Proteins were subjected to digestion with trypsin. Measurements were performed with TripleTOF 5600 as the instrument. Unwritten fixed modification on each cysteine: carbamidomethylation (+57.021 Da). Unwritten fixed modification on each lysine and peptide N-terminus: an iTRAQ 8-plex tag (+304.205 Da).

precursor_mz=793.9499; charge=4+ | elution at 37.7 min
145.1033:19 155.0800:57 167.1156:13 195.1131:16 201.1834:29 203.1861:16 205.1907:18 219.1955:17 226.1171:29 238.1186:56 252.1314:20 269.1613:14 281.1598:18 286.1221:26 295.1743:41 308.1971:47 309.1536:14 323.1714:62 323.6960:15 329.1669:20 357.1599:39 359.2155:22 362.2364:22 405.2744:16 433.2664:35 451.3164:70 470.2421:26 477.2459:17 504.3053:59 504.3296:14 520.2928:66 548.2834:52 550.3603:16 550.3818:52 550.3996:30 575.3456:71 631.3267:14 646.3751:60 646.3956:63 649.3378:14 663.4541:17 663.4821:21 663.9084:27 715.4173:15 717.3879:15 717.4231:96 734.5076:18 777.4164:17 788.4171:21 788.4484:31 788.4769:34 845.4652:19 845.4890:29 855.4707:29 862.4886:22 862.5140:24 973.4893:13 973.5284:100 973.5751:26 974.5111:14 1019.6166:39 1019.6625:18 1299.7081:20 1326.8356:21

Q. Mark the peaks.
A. 226.1171 -> int(PGA); 252.1314 -> int(PPG); 286.1221 -> int(PGM); 308.1971 -> int(PPL); 323.1714 -> int(APPG); 357.1599 -> int(PGMA); 362.2364 -> b(1); 405.2744 -> a(2); 433.2664 -> b(2); 451.3164 -> y(1); 470.2421 -> int(PGMAI); 477.2459 -> int(PPGAPG); 504.3053 -> b(3); 550.3818 -> y(2); 575.3456 -> b(4); 646.3751 -> b(5); 663.4821 -> y(3); 663.9084 -> y(10)^2; 717.4231 -> b(6); 734.5076 -> y(4); 788.4484 -> b(7); 845.4890 -> b(8); 973.5284 -> b(9); 1019.6166 -> y(7); 1299.7081 -> b(13); 1326.8356 -> y(10)

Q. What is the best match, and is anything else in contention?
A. GAAAAAAGQPGTAPPGAPGAPPLPGMAIVK
Match confidence: 99%

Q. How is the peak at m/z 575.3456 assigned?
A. Peak at m/z 575.3456, assigned b(4): the first 4 residues (GAAA), charge 1+.